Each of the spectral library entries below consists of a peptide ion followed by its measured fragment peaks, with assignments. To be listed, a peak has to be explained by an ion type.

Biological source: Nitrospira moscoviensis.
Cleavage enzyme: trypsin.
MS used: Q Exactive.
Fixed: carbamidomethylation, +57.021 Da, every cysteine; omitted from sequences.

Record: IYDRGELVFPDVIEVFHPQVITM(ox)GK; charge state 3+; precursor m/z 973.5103
peak 204.133 I=403 = y2
peak 287.170 I=198 = y3-64
peak 312.154 I=380 = int PDV
peak 325.186 I=341 = int PQV
peak 351.169 I=211 = y3
peak 360.155 I=202 = int FPD
peak 388.216 I=260 = y4-64
peak 452.217 I=276 = y4
peak 459.224 I=155 = int VFPD
peak 554.282 I=211 = int PDVIE
peak 653.333 I=198 = b11^2
peak 702.857 I=252 = b12^2
peak 734.342 I=177 = b6
peak 825.479 I=855 = y8-64
peak 847.427 I=274 = b7
peak 889.473 I=763 = y8
peak 946.495 I=979 = b8
peak 962.532 I=188 = y9-64
peak 1026.538 I=183 = y9
peak 1065.569 I=199 = a9
peak 1093.563 I=1000 = b9
peak 1109.602 I=215 = y10-64
peak 1173.599 I=158 = y10
peak 1305.640 I=724 = b11
peak 1404.704 I=337 = b12
peak 1646.836 I=273 = b14
peak 1892.974 I=323 = b16
Estimated confidence: 90%